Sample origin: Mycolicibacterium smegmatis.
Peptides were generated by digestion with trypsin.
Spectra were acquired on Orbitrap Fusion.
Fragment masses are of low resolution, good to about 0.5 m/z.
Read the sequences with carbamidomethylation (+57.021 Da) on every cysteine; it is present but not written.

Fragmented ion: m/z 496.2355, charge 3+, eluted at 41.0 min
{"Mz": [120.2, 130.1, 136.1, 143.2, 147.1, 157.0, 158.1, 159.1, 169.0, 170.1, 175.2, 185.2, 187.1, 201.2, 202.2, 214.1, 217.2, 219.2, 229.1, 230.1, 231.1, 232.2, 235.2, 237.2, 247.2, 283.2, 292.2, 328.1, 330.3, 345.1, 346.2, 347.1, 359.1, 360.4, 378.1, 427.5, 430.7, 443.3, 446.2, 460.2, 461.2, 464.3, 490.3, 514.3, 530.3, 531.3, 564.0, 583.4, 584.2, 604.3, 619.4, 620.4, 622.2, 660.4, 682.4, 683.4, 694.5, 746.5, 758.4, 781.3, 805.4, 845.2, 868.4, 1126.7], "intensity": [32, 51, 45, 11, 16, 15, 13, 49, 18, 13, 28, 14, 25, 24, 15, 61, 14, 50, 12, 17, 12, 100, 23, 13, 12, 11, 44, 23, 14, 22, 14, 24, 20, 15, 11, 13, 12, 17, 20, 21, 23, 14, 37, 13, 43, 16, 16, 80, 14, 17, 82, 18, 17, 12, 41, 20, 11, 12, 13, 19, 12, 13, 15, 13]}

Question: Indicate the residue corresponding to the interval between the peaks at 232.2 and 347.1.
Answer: The gap comes to 114.9. The residue that fits is aspartate (D), residue mass 115.0.

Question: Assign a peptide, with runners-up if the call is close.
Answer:
  VFNDDDVVHVDGR - firm

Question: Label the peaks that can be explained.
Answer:
- 232.2: y2
- 619.4: b11-H2O 2+
- 583.4: y5
- 214.1: y2-H2O
- 219.2: a2
- 292.2: y5 2+
- 682.4: y6
- 490.3: p-H2O 3+
- 120.2: F immonium
- 175.2: y1
- 347.1: y3
- 683.4: y6 isotope
- 446.2: y4
- 781.3: y7
- 564.0: y10 2+
- 584.2: y5 isotope
- 1126.7: y10
- 805.4: b7
- 229.1: b2-H2O
- 247.2: b2
- 694.5: y12 2+

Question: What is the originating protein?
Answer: Ribosome-binding ATPase YchF (ychF, A0R2T0), residues 106 to 118.

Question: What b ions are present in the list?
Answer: b2 and b7.

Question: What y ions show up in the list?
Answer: y1, y2, y3, y4, y5, y6, y7, y10 and y12.

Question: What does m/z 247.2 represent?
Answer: Peak m/z 247.2 -> b2: the first 2 residues (VF), charge 1+.